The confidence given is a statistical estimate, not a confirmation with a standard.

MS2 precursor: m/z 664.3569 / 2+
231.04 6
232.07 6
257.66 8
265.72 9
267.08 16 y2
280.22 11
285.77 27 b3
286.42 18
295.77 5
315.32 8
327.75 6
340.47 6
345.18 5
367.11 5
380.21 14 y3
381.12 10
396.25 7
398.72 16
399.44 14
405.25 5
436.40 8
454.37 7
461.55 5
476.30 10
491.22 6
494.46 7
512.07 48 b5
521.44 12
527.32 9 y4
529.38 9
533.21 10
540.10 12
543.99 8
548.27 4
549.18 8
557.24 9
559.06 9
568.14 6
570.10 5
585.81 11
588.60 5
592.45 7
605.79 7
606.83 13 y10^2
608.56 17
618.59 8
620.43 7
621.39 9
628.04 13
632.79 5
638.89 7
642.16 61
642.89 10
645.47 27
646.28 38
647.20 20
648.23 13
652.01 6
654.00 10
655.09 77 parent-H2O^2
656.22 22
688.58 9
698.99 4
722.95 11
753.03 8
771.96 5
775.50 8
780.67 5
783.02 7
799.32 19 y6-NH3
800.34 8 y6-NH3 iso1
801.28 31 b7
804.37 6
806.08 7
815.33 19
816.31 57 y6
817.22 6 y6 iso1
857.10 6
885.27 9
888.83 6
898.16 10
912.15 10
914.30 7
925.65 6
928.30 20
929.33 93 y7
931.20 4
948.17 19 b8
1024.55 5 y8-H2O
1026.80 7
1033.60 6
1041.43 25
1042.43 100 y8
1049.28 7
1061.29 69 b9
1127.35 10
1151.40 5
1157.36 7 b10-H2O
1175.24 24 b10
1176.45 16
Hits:
1. DGIILC(cam)EFINK(+6), near certain, 99%
Modified residues: carbamidomethylation on C6 and a heavy SILAC label on K11
Theoretical neutral mass: 1326.6949 Da
Mass error: +3.3 ppm
Bond coverage: 8 of 10
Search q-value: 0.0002
From protein: Calponin-1 (Cnn1, Q08091)
Location: 56-66
Residues whose order the peaks leave open: G2-I3, C6-E7

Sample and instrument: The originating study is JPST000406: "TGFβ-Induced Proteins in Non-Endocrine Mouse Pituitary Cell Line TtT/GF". The analysed material came from Mus musculus. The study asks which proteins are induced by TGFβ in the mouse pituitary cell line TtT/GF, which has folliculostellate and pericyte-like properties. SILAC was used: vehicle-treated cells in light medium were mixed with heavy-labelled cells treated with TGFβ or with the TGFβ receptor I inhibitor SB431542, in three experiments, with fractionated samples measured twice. Conditions of this sample: strain: TtT/GF; material: cultured cells; silac mix: vehicle (light) and TGFβ (heavy); fraction: fraction 2. enzyme=trypsin. MS/MS acquired on LTQ Orbitrap. Fragment m/z values are accurate only to about 0.5.